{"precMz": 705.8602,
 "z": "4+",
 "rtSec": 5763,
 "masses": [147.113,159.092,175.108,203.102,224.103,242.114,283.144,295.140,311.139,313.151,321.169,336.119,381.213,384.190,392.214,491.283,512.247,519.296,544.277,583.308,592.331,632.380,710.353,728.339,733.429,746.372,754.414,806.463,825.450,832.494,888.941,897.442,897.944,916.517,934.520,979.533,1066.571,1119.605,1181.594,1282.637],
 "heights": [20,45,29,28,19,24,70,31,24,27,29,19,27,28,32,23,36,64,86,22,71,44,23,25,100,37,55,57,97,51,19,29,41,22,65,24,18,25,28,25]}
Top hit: TTPPSVYPLAPGSAAQTN(+0.98)SM(+15.99)VTLGCLVK, 0.85
Chemical formula: C123H202N30O41S2
Calculated mass: 2819.4085 Da
Precursor mass error: +1.1 ppm
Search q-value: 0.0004
Precursor neutral mass: 2819.412 Da
Peak labels:
147.113	y1
175.108	a2
203.102	b2
224.103	internal PGS-H2O
242.114	internal PGS
313.151	internal APGS
381.213	internal PPSV
384.190	internal PGSAA
512.247	internal PGSAAQ
519.296	y5
544.277	internal PPSVY
583.308	b6
632.380	y6
733.429	y7
746.372	b7
832.494	y8
897.442	y18(2+)
897.944	y18(2+) iso1
979.533	y9
1066.571	y10
1181.594	y11
1282.637	y12

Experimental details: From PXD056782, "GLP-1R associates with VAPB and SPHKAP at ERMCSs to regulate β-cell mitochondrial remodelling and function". The sample under study is from Rattus norvegicus. Recorded for this sample: material: beta cell line (insulinoma cells); extract: anti-FLAG co-immunoprecipitate, on-bead tryptic digest. Peptides were generated by digestion with trypsin. Instrument used: Q Exactive. Fragmentation used: HCD.